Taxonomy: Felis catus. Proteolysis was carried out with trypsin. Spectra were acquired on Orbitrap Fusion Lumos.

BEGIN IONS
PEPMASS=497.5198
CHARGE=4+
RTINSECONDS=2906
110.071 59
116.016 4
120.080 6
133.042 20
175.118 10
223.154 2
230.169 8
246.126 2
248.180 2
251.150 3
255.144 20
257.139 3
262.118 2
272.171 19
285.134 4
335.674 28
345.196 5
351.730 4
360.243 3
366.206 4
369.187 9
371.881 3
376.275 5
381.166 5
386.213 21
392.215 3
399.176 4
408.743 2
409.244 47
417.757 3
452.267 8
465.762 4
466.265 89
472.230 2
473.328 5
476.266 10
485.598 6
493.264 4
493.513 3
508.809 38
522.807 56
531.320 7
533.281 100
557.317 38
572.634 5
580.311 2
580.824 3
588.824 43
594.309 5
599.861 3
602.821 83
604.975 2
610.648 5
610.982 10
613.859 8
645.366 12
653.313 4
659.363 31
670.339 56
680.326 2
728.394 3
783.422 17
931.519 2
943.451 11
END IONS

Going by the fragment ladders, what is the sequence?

Converting the precursor at m/z 497.5198 (4+) to neutral mass gives 1986.050 Da.

The y ions, taken from the C-terminus, build up from water plus a proton (19.018):
y1 175.118: +156.100 = R
y2 272.171: +97.053 = P
y3 386.213: +114.042 = N
y4 533.281: +147.068 = F
y5 670.339: +137.058 = H
y6 783.422: +113.083 = L/I
y7 943.451: +160.029 = C(+57.02)
End of the y ladder to MH+: 1043.61 = a stretch of undetermined residues

b series read N-terminus first; origin at a proton (1.007):
b1 345.196: +344.189 = D with the terminal +229.16
b 931.519: +586.323 = a stretch of undetermined residues

Between the cleavages of b 931.519 and y 943.451, by the precursor mass: 113.09 = L/I

From these steps alone: [TMT6plex]-D[gap 586.323]LC[Carbamidomethyl]LHFNPR. L stands for leucine or isoleucine, which have the same mass.

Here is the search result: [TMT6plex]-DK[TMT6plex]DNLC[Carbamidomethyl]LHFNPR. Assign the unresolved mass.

Gap 586.323 -> K[TMT6plex]DN (586.328)
Its calculated mass is 1986.051 Da, and the precursor gives 1986.050.

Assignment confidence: 0.99
Fragment annotation:
y(1): 175.118
y(2): 272.171
y(3): 386.213
y(4): 533.281
y(5): 670.339
y(5)²⁺: 335.674
y(6): 783.422
y(6)²⁺: 392.215
y(7): 943.451
y(7)²⁺: 472.230
b(1): 345.196
b(2)²⁺: 351.730
b(3)²⁺: 409.244
b(4): 931.519
b(4)²⁺: 466.265
b(5)²⁺: 522.807
b(6)²⁺: 602.821
b(7)²⁺: 659.363
b(8)³⁺: 485.598
b(10)³⁺: 572.634
y(2)-NH3: 255.144
y(3)-NH3: 369.187
y(5)-NH3: 653.313
b(6)-NH3²⁺: 594.309
p-NH3⁴⁺: 493.264
int. LH-CO: 223.154
int. LH: 251.150
int. HF-CO: 257.139
int. FN: 262.118
int. HF: 285.134
int. HFN: 399.176
immonium H: 110.071
immonium F: 120.080
immonium C(cam): 133.042
whole tag: 230.169
p-NH3⁴⁺ isotope: 493.513